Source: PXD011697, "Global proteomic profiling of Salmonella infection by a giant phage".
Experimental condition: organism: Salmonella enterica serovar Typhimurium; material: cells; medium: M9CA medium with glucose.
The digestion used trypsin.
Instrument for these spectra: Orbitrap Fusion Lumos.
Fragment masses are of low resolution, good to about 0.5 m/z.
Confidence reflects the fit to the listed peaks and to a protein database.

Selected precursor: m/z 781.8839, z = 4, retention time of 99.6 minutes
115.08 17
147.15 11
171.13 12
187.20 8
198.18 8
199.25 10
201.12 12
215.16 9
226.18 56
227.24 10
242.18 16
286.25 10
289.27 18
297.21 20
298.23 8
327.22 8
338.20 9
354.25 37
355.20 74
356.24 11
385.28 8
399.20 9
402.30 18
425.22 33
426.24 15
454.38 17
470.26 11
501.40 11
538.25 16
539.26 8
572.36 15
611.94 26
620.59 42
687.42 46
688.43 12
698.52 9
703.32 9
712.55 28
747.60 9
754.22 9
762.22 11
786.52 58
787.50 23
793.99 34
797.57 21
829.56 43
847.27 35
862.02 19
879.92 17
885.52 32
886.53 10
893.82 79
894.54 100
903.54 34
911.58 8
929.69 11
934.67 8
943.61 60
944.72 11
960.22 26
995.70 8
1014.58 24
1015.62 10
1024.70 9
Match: VDTIEDHIM(ox)HSEYAEVPQEVVDAVLAAK (near certain, 99%)
Modifications: oxidation on M9 | Error: -0.2 ppm | Backbone bonds with an ion: 15 of 27 | Measured neutral mass: 3123.506 Da | Order not fixed by the main ion series: V1-D2, T3-E12, P17-Q18
Matched peaks:
m/z 147.15: y1+
m/z 187.20: a2+
m/z 201.12: y2-NH3+
m/z 215.16: b2+
m/z 289.27: y3+
m/z 385.28: y4-NH3+
m/z 402.30: y4+
m/z 501.40: y5+
m/z 572.36: y6+
m/z 620.59: y12++
m/z 687.42: y7+
m/z 688.43: y7+ iso1
m/z 712.55: b12++
m/z 786.52: y8+
m/z 787.50: y8+ iso1
m/z 793.99: b13++
m/z 829.56: b14++
m/z 885.52: y9+
m/z 886.53: y9+ iso1
m/z 893.82: b15++
m/z 934.67: b16-H2O++
m/z 943.61: b16++
m/z 1014.58: y10+
m/z 1015.62: y10+ iso1